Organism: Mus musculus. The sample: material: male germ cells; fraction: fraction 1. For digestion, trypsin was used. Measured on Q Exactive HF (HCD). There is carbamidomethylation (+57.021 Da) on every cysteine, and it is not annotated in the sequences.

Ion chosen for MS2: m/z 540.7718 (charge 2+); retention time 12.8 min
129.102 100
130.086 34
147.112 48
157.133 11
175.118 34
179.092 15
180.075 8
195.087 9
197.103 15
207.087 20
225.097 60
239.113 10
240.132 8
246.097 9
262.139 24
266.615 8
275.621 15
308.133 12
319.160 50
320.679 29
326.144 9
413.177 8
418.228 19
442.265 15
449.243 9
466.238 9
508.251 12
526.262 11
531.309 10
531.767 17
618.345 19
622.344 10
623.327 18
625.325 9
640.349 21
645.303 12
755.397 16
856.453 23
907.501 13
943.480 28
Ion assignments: 147.112 y1 +K; 262.139 y2 +D; 319.160 y3 +G; 418.228 y4 +V; 531.309 y5 +L; 618.345 y6 +S; 755.397 y7 +H; 856.453 y8 +T; 943.480 y9 +S; 225.097 b2 +HS; 326.144 b3 +T; 275.621 b5^2 +HS; 129.102 y1-18; 130.086 y1-17; 207.087 b2-18; 308.133 b3-18; 266.615 b5-18^2; 645.303 b6-18; 197.103 a2; 531.767 precursor-18^2; 239.113 int. TH; 413.177 int. STHS
Ranked matches:
* HSTHSLVGDK: 0.99
Modified residues: none; Elemental formula: C45H73N15O16; Calculated mass: 1079.5360 Da; Precursor mass error: -6.4 ppm; From protein: Threonine synthase-like 1 (Thnsl1, Q8BH55); Location: 47-56; Species: Mus musculus; Cleavage: one end was not made by the enzyme; Order not fixed by the main ion series: none